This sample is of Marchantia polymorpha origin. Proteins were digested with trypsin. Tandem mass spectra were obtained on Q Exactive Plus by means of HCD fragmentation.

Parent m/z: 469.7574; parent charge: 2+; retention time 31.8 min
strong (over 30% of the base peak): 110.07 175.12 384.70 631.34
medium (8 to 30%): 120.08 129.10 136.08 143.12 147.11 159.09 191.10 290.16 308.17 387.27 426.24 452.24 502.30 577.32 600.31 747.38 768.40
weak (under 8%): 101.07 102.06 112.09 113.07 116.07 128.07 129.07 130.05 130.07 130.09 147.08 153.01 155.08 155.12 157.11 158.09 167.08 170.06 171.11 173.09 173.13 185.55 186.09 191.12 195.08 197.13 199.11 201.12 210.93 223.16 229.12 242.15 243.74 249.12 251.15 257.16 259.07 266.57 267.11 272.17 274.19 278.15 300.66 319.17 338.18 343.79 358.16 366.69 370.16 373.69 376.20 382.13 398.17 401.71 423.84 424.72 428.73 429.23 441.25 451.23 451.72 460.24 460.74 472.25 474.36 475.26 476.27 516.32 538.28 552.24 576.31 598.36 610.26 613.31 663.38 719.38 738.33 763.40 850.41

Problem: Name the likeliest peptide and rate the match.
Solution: GLHEDLVR [0.99]

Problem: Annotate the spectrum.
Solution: [(384.70, "y6²⁺"), (110.07, "imm(H)"), (631.34, "y5"), (175.12, "y1"), (143.12, "a2"), (768.40, "y6"), (502.30, "y4"), (308.17, "b3"), (387.27, "y3"), (290.16, "b3-H2O"), (158.09, "y1-NH3"), (441.25, "y7²⁺"), (171.11, "b2"), (267.11, "HE internal"), (102.06, "imm(E)"), (112.09, "imm(R-NH3)"), (229.12, "DL internal"), (223.16, "LH-CO internal"), (274.19, "y2"), (382.13, "HED internal"), (552.24, "b5"), (251.15, "LH internal"), (257.16, "y2-NH3"), (201.12, "DL-CO internal"), (157.11, "y1-H2O"), (358.16, "EDL internal")]

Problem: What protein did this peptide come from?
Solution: Cystathionine beta-lyase, chloroplastic (Mp_1g04580, A0AAF6ALH7), residues 423 to 430; it is shared, with other genes numbering 1.

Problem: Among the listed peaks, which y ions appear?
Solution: y1, y2, y3, y4, y5, y6 and y7.